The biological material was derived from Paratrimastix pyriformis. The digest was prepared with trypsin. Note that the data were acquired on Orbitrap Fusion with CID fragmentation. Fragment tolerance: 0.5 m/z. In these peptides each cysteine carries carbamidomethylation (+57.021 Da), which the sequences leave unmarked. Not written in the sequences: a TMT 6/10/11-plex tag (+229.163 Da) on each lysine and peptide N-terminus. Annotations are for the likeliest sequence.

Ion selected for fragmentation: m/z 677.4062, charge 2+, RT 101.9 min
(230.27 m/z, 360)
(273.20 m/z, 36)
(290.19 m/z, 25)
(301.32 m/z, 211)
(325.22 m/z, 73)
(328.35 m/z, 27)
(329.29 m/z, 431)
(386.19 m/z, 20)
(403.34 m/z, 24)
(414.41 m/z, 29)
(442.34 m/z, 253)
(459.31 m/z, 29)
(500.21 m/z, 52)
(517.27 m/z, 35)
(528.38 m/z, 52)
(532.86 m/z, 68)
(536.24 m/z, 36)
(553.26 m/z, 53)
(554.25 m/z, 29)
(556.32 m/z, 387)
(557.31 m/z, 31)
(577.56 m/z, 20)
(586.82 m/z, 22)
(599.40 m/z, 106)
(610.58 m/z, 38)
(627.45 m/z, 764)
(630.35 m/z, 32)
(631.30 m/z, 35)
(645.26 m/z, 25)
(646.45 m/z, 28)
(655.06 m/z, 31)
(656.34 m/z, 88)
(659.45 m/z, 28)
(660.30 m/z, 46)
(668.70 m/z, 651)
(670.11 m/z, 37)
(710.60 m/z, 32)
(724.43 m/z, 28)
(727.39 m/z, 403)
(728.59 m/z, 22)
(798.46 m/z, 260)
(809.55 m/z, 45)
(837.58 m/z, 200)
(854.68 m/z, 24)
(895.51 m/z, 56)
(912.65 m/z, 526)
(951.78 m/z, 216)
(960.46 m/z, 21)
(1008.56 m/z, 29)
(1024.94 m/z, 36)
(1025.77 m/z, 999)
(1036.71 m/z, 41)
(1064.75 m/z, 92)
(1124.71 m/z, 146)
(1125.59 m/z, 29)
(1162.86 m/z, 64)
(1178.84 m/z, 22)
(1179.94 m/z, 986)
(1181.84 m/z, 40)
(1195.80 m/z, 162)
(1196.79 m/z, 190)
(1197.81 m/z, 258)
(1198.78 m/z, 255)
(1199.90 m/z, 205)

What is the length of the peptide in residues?
10 residues.

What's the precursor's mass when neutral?
In daltons, 1352.798, from (m/z − 1.00728) × 2.

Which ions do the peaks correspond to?
290.19 [y2 +DR], 403.34 [y3 +L], 517.27 [y4 +N], 630.35 [y5 +L], 727.39 [y6 +P], 798.46 [y7 +A], 912.65 [y8 +N], 1025.77 [y9 +L], 329.29 [b1 +V], 442.34 [b2 +L], 556.32 [b3 +N], 627.45 [b4 +A], 724.43 [b5 +P], 837.58 [b6 +L], 951.78 [b7 +N], 1064.75 [b8 +L], 1179.94 [b9 +D], 273.20 [y2-NH3], 386.19 [y3-NH3], 500.21 [y4-NH3], 895.51 [y8-NH3], 1008.56 [y9-NH3], 610.58 [b4-NH3], 1162.86 [b9-NH3], 301.32 [a1], 414.41 [a2], 528.38 [a3], 599.40 [a4], 809.55 [a6], 1036.71 [a8], 668.70 [p-H2O 2+], 557.31 [b3 M+1], 728.59 [y6 M+1]

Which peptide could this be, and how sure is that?
VLNAPLNLDR, secure

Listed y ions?
y2, y3, y4, y5, y6, y7, y8 and y9.

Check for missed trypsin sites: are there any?
Zero.